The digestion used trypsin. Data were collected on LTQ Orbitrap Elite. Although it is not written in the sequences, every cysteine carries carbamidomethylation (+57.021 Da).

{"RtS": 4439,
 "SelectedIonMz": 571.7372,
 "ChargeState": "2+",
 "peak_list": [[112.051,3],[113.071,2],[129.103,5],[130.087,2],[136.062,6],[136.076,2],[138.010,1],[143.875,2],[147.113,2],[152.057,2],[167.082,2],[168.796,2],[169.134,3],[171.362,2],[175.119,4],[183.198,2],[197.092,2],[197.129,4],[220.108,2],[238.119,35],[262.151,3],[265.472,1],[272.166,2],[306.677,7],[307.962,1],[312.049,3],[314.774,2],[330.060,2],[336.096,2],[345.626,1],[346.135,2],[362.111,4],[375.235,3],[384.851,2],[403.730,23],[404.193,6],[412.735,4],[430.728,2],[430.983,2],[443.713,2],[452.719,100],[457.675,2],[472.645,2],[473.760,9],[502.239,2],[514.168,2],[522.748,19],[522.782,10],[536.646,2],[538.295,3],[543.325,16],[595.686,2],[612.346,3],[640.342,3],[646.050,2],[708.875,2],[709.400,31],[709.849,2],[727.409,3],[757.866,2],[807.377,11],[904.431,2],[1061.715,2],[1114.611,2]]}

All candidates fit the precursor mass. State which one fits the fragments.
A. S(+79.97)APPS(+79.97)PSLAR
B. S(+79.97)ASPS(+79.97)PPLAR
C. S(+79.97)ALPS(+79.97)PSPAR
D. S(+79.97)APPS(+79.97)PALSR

Choose D, S(+79.97)APPS(+79.97)PALSR.

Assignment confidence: 99%
Explained peaks: 175.119 -> y1, 262.151 -> y2, 375.235 -> y3, 543.325 -> y5, 272.166 -> y5++, 807.377 -> y7, 404.193 -> y7++, 904.431 -> y8, 452.719 -> y8++, 336.096 -> b3, 612.346 -> y6-H3PO4, 306.677 -> y6-H3PO4++, 709.400 -> y7-H3PO4, 403.730 -> y8-H3PO4++, 443.713 -> y8-H2O++, 238.119 -> b3-H3PO4, 522.748 -> parent-H3PO4++, 362.111 -> internal-PPS(+79.97)